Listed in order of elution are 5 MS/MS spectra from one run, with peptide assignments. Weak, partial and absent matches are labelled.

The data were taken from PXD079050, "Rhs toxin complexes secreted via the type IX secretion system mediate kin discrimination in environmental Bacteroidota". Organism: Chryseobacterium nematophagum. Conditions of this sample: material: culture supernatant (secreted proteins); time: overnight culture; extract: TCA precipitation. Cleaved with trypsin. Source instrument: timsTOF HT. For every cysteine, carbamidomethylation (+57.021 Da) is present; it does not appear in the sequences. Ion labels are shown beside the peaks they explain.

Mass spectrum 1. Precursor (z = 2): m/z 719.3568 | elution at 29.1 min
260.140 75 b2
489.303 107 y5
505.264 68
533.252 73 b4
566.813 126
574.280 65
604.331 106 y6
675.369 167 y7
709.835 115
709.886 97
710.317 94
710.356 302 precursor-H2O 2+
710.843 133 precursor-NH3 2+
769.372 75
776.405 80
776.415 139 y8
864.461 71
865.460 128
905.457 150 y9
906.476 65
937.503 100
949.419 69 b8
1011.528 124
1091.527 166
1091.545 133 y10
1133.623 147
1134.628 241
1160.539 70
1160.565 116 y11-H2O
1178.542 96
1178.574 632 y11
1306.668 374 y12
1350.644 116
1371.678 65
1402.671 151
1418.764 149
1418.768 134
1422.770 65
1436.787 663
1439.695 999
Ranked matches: {"MKSWETADGLATK": 0.99}

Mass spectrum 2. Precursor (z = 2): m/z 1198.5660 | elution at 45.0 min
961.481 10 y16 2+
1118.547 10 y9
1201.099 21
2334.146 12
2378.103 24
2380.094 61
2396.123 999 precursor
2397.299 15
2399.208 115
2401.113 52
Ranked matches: {"VMEDWAFNATLSDEQINKER": 0.60}

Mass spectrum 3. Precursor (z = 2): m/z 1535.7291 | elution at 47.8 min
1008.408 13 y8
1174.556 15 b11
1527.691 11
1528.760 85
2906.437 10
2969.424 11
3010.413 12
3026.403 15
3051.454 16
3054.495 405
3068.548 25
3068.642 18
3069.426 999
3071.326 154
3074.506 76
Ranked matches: {"EVLTTVETGEDPVTDVITYNSCQQESR": 0.60}

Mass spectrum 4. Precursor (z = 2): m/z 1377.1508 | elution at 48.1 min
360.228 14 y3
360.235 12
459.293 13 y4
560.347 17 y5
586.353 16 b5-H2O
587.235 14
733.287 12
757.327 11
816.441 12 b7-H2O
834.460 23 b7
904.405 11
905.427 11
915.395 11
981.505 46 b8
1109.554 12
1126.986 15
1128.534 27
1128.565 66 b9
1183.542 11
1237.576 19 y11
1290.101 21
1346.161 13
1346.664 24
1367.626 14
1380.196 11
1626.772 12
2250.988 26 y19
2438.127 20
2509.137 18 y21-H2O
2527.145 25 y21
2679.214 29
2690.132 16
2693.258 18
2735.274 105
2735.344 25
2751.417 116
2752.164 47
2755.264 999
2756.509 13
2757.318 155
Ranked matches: {"ILYITTEM[+15.9949]FPYQEDTNM[+15.9949]ATVVNK": 0.90}

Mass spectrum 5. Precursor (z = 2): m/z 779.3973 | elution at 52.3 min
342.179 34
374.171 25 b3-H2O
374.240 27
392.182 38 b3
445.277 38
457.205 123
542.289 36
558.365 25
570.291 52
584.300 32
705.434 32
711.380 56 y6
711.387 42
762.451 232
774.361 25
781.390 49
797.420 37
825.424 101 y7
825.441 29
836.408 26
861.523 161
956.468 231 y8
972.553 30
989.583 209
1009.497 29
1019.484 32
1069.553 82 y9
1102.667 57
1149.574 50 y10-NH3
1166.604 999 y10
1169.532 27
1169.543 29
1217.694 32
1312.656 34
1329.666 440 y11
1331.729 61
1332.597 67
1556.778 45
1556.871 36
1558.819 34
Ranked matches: {"EVYPIMNGNFVFK": 0.99}
Looks chimeric with: NLNDIQVGFIALNK (2+), giving b3 = 342.179, y3 = 374.240, y4 = 445.277, b4 = 457.205, y5 = 558.365, b5 = 570.291, y6 = 705.434, y7 = 762.451, b7 = 797.420, y8 = 861.523, y9 = 989.583, y10 = 1102.667, y11 = 1217.694, y12 = 1331.729